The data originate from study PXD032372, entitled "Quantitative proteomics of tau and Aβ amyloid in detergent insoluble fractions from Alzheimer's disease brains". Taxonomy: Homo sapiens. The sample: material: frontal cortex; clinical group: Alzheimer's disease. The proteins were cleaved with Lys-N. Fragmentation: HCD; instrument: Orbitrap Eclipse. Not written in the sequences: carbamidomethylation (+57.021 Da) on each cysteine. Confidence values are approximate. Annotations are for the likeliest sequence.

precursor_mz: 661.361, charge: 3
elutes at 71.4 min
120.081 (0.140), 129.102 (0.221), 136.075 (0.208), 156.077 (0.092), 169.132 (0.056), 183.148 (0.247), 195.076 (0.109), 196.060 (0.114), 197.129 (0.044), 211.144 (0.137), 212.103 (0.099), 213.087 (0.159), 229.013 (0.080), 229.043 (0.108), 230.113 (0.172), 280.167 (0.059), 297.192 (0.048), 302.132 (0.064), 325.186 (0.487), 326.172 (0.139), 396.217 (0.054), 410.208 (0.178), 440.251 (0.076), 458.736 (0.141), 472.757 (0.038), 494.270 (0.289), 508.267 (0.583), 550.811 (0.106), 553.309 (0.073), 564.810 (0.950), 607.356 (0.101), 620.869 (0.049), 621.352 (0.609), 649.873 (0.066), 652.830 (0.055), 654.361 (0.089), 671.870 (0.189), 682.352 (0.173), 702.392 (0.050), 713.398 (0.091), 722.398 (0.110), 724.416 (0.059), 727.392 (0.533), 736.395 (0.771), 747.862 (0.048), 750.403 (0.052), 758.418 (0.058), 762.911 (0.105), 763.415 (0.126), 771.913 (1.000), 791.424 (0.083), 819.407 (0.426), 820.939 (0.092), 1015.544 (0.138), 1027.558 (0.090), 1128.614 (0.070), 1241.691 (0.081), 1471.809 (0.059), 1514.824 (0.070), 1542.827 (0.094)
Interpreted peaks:
mz,ion
120.081,b2-NH3++
169.132,int(PV-CO)
183.148,int(PL-CO)
197.129,int(PV)
211.144,int(PL)
212.103,y2-H2O
213.087,y2-NH3
230.113,y2
302.132,int(TEA)
325.186,y3-H2O
326.172,y3-NH3
410.208,b7++
440.251,y4
458.736,b8++
508.267,b9++
553.309,b5
564.810,b10++
621.352,b11++
671.870,b12++
682.352,b6
727.392,b13-H2O++
736.395,b13++
762.911,b14-H2O++
763.415,b14-NH3++
771.913,b14++
819.407,b7
1015.544,b9
1128.614,b10
1241.691,b11
1471.809,b13
1514.824,a14
1542.827,b14
Likeliest peptide: RVAPEEHPVLLTEAPLNP (99%)
Mods: none
Monoisotopic mass: 1981.0633 Da
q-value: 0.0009
Measured neutral mass: 1981.061 Da
Cleavage: one end was not made by the enzyme
Order taken from the database: R1-E5, P15-L16, N17-P18